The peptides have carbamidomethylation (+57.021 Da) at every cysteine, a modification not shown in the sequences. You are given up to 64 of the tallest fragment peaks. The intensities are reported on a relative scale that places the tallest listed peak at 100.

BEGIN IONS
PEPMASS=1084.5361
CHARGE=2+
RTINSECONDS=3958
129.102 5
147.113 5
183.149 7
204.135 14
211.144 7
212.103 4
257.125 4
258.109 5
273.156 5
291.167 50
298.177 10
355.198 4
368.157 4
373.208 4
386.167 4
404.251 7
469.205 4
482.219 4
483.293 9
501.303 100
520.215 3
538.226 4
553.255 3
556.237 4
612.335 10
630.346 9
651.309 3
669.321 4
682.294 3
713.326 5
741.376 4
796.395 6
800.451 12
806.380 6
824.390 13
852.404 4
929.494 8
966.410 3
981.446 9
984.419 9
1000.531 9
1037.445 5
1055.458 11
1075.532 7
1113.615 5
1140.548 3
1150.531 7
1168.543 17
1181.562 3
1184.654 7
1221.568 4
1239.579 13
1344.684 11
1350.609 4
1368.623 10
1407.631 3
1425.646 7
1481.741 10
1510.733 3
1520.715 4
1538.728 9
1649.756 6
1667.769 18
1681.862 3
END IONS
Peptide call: EGAQTSLHCALAEGLEPLSGK
Posterior probability: 0.99
Formula: C91H150N26O33S
Calculated mass: 2167.0579 Da
Protein's organism: Homo sapiens
Precursor neutral mass: 2167.058 Da
Residues whose order the peaks leave open: E1-A3, S6-L7
Peaks accounted for:
- y1, 147.11
- y2, 204.14
- y3, 291.17
- y4, 404.25
- y5, 501.30
- y6, 630.35
- y8, 800.45
- y9, 929.49
- y10, 1000.53
- y11, 1113.62
- y12, 1184.65
- y13, 1344.68
- y14, 1481.74
- y14^2+, 741.38
- y16, 1681.86
- b3, 258.11
- b4, 386.17
- b8, 824.39
- b9, 984.42
- b10, 1055.46
- b11, 1168.54
- b12, 1239.58
- b13, 1368.62
- b14, 1425.65
- b14^2+, 713.33
- b15, 1538.73
- b16, 1667.77
- y1-18, 129.10
- y3-18, 273.16
- y5-18, 483.29
- y6-18, 612.34
- b4-18, 368.16
- b5-18, 469.21
- b6-18, 556.24
- b7-18, 669.32
- b8-18, 806.38
- b9-18, 966.41
- b10-18, 1037.45
- b11-18, 1150.53
- b12-18, 1221.57
- b13-18, 1350.61
- b14-18, 1407.63
- b15-18, 1520.72
- b16-18, 1649.76
- a8, 796.40
- a11, 1140.55
- a15, 1510.73
- prec-18^2+, 1075.53
- internal PL-28, 183.15
- internal PL, 211.14
- internal GAQ, 257.13
- internal PLS, 298.18
- internal PLSG, 355.20
- internal LHCA, 482.22

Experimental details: organism=Homo sapiens. Sample details: clinical group: histologically normal; time: adult; material: retina; extract: SDS-PAGE gel protein fractionation; method: gel fractionation, LTQ Orbitrap Elite; fraction: 17. Digestion protease: trypsin. MS/MS fragmentation: HCD.